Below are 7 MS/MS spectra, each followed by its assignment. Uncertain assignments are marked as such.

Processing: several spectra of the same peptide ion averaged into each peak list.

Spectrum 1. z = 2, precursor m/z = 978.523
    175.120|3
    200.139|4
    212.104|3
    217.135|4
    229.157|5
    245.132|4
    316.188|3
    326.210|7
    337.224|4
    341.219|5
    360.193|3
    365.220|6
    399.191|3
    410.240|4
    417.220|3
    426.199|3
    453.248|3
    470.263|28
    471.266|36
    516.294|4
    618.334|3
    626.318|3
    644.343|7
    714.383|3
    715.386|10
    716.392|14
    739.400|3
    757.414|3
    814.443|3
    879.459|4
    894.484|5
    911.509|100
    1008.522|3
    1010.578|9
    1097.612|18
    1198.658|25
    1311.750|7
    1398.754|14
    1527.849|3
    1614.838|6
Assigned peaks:
mz,ion
175.120,y1 +R
417.220,y3 +QN
516.294,y4 +V
644.343,y5 +Q
757.414,y6 +L
814.443,y7 +G
911.509,y8 +P
1010.578,y9 +V
1097.612,y10 +S
1198.658,y11 +T
1311.750,y12 +L
1398.754,y13 +S
1527.849,y14 +E
1614.838,y15 +S
894.484,y8-NH3
341.219,LQV internal
Suggested sequence: IN[Deamidated]LSESLTSVPGLQVQNR (confidence 99%)
Elemental formula: C83H142N24O30

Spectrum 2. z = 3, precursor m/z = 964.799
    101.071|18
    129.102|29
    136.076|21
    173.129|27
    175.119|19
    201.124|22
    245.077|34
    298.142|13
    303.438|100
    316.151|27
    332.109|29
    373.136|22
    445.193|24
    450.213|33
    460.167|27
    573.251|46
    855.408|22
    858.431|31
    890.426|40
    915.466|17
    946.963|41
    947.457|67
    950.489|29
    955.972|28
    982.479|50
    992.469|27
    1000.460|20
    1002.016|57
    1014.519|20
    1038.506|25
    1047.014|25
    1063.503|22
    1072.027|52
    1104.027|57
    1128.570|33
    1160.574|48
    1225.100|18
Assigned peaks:
mz,ion
175.119,y1 +R
450.213,y3 +QM[Oxidation]
890.426,y15^2
946.963,y16^2 +I
982.479,y17^2 +A
1104.027,y19^2 +DQ
1160.574,y20^2 +L
201.124,b2 +IS
316.151,b3 +D
445.193,b4 +E
573.251,b5 +Q
1000.460,b9
858.431,y15-CH4SO^2
950.489,y17-CH4SO^2
1072.027,y19-CH4SO^2
1128.570,y20-CH4SO^2
298.142,b3-H2O
173.129,a2
332.109,SDE internal
373.136,DEQ internal
460.167,SDEQ internal
101.071,imm Q
947.457,y16^2 13C
Suggested sequence: ISDEQLDQAIANIAKQNNM[Oxidation]TLDQM[Oxidation]R (confidence 90%)
Elemental formula: C117H198N36O45S2

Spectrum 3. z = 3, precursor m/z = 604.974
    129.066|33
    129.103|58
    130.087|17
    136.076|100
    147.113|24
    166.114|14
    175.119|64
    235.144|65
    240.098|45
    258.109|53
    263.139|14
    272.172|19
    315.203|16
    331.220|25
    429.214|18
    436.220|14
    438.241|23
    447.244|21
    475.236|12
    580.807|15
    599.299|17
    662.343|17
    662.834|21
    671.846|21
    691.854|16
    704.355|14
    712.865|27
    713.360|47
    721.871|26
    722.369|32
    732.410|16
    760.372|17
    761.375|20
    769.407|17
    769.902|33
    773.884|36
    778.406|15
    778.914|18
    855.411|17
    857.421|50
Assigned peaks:
mz,ion
147.113,y1 +K
315.203,y3 +PA
475.236,y4 +C[Carbamidomethyl]
760.372,y7 +GEV
857.421,y8 +P
429.214,y8^2
732.410,b7
129.103,y1-H2O
130.087,y1-NH3
599.299,prec-NH3^3
136.076,imm Y
Suggested sequence: KAAQYVASHPGEVC[Carbamidomethyl]PAK (confidence 90%)
Elemental formula: C79H125N23O24S

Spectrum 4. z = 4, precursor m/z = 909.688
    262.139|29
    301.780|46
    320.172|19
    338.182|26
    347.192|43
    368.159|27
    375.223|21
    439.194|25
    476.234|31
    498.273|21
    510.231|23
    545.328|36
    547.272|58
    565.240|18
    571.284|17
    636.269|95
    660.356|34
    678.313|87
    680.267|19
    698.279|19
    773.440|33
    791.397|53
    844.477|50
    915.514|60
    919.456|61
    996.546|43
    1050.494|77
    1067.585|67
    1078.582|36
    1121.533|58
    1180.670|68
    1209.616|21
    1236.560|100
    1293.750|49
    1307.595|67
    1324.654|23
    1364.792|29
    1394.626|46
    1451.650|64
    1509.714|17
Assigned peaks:
mz,ion
347.192,y3 +AEK
476.234,y4 +E
547.272,y5 +A
678.313,y6 +M
791.397,y7 +I
919.456,y8 +Q
1050.494,y9 +M
1121.533,y10 +A
1236.560,y11 +D
1307.595,y12 +A
1394.626,y13 +S
1451.650,y14 +G
368.159,YGF internal
Suggested sequence: IVQILN[Deamidated]ILEN[Deamidated]FDM[Oxidation]QKYGFGSADAMQIMAEAEK (confidence 90%)
Elemental formula: C160H251N37O53S3

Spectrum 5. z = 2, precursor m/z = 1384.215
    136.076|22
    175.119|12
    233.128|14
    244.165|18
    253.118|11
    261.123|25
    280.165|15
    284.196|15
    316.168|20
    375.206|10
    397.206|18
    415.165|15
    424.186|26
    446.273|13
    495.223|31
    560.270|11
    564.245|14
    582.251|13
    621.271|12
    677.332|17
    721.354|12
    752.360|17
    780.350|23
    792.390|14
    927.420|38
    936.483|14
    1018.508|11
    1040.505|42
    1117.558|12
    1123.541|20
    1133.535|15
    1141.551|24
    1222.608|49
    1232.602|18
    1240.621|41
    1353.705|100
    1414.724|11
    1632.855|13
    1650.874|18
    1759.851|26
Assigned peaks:
mz,ion
253.118,y2 +AY
1117.558,y10
1414.724,y13 +PSL
780.350,b7
927.420,b8 +F
1040.505,b9 +L
1141.551,b10 +T
1240.621,b11 +V
1353.705,b12 +I
1650.874,b15 +PSL
1123.541,b10-H2O
1222.608,b11-H2O
1632.855,b15-H2O
752.360,a7
233.128,PY-CO internal
261.123,PY internal
284.196,LGL internal
424.186,PYY internal
495.223,PYYA internal
582.251,PYYAS internal
721.354,PSLPYY internal
136.076,imm Y
Suggested sequence: IDDAEVHFLTVIPSLPYYASLGLAY (confidence 90%)
Elemental formula: C132H195N27O38

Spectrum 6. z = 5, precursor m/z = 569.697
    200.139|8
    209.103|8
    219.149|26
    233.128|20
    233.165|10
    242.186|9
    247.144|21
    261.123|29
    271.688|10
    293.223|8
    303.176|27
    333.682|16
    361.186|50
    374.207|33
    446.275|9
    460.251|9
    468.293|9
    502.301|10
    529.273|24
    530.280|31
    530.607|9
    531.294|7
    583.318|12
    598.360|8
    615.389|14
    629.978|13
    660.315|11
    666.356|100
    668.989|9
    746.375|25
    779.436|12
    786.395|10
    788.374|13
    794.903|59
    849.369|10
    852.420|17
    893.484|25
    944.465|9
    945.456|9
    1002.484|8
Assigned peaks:
mz,ion
303.176,y2 +QR
529.273,y4 +PE
660.315,y5 +M
788.374,y6 +Q
746.375,y12^2
794.903,y13^2 +P
944.465,y16^2 +GQN
629.978,y16^3
242.186,b2 +IK
502.301,b4 +PY
615.389,b5 +L
786.395,y13-NH3^2
598.360,b5-NH3
374.207,PYL internal
Suggested sequence: IKPYLLNN[Deamidated]GQNPPAREHLQMPEQR (confidence 60%); else IKPYLLNNGQN[Deamidated]PPAREHLQMPEQR (confidence 15%); else IKPYLLN[Deamidated]NGQNPPAREHLQMPEQR (confidence 10%)
These differ only in where the modification sits.

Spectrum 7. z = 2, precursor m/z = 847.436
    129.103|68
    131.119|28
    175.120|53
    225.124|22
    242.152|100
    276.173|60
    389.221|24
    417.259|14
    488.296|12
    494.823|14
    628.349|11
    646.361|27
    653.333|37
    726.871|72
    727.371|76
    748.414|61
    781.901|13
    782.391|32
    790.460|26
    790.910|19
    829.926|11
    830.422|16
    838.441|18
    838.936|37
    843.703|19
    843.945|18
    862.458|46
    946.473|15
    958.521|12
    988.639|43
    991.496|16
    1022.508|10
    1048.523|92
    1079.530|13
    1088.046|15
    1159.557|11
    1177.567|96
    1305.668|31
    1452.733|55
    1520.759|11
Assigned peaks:
mz,ion
175.120,y1 +R
417.259,y3 +NK
488.296,y4 +A
748.414,y6 +PY
862.458,y7 +N
991.496,y8 +E
1048.523,y9 +G
1177.567,y10 +E
1305.668,y11 +K
653.333,y11^2
1452.733,y12 +F
726.871,y12^2
242.152,b2 +IQ
389.221,b3 +F
646.361,b5 +KE
946.473,b8 +GEN
1159.557,y10-H2O
781.901,y13-H2O^2
782.391,y13-NH3^2
225.124,b2-NH3
628.349,b5-H2O
838.441,prec-H2O^2
838.936,prec-NH3^2
276.173,FK internal
727.371,y12^2 13C
Suggested sequence: IQFKEGENPYANKR (confidence 99%)
Elemental formula: C75H116N22O23

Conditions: The origin of the sample is Escherichia coli. Dissociation method: HCD.